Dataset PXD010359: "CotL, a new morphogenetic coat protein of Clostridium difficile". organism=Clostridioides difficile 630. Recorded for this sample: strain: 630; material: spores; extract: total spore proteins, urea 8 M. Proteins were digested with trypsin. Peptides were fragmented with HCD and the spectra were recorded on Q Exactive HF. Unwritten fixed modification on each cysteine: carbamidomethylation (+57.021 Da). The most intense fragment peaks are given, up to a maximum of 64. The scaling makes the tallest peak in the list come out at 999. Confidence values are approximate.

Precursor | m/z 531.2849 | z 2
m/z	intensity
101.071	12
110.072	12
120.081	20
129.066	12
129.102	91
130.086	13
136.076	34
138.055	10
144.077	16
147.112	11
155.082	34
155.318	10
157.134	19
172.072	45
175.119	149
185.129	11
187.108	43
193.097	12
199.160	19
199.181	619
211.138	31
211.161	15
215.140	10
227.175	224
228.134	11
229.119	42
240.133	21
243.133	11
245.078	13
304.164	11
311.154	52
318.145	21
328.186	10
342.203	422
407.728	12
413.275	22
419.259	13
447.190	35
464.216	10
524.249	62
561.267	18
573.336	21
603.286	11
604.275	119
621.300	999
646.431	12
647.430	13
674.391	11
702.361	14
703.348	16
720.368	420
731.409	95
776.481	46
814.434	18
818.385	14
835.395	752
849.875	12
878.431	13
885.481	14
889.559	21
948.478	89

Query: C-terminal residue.
Arginine, R.

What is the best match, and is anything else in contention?
- IIDVPGYER (prob. 99%)

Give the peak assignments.
175.119 y1 +R
304.164 y2 +E
524.249 y4 +GY
621.300 y5 +P
311.154 y5^2+
720.368 y6 +V
835.395 y7 +D
948.478 y8 +I
227.175 b2 +II
342.203 b3 +D
603.286 y5-18
604.275 y5-17
702.361 y6-18
703.348 y6-17
199.181 a2
155.082 int PG
229.119 int ID
318.145 int PGY
328.186 int IDV
447.190 int PGYE
136.076 immonium Y

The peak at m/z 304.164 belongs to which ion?
At m/z 304.164 the ion is y2, which denotes the last 2 residues (ER), charge 1+.

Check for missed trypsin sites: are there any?
The peptide contains none.

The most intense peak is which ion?
m/z 621.300, ion y5, the last 5 residues (PGYER), charge 1+.

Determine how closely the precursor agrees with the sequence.
The calculated value is m/z 531.2849, and the resulting error is -0.1 ppm.